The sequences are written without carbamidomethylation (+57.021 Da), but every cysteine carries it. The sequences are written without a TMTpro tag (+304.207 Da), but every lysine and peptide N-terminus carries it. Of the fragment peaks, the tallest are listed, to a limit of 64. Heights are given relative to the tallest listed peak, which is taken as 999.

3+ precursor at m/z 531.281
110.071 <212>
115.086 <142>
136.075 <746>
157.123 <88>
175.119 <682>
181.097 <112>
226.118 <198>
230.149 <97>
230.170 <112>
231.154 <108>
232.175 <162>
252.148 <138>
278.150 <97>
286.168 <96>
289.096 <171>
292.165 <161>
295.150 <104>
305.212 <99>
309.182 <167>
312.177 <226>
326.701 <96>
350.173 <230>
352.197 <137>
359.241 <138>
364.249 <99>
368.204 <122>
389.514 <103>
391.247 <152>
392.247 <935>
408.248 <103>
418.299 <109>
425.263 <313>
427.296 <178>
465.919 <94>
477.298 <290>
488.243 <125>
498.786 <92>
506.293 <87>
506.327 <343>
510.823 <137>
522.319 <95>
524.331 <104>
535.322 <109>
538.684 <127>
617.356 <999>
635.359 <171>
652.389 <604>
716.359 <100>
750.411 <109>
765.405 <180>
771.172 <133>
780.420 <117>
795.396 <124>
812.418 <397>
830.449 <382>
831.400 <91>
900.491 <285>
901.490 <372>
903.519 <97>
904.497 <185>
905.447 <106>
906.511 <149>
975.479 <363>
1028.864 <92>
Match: SPQYCQVIHR, high, 99%
PTMs: only the fixed ones
Theoretical neutral mass: 1590.8261 Da
Intensity explained: 52%
Protein: Methanethiol oxidase (SELENBP1, Q13228)
Residues: 53-62
Precursor neutral mass: 1590.821 Da
Order taken from the database: P2-Q3
Peak annotations: 175.119 (y1); 312.177 (y2); 425.263 (y3); 524.331 (y4); 652.389 (y5); 326.701 (y5++); 812.418 (y6); 975.479 (y7); 488.243 (y7++); 392.247 (b1); 617.356 (b3); 780.420 (b4); 295.150 (y2-NH3); 635.359 (y5-NH3); 795.396 (y6-NH3); 364.249 (a1); 226.118 (internal PQ); 289.096 (internal CQ); 110.071 (H immonium); 136.075 (Y immonium); 305.212 (intact tag)

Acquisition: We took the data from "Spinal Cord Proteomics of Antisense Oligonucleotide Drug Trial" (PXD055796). Material from Homo sapiens was analysed. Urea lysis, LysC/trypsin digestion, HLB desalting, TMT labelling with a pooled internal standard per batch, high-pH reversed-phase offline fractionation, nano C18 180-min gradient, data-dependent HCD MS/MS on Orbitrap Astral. The protease here was trypsin. Instrument: Orbitrap Astral; fragmentation: HCD.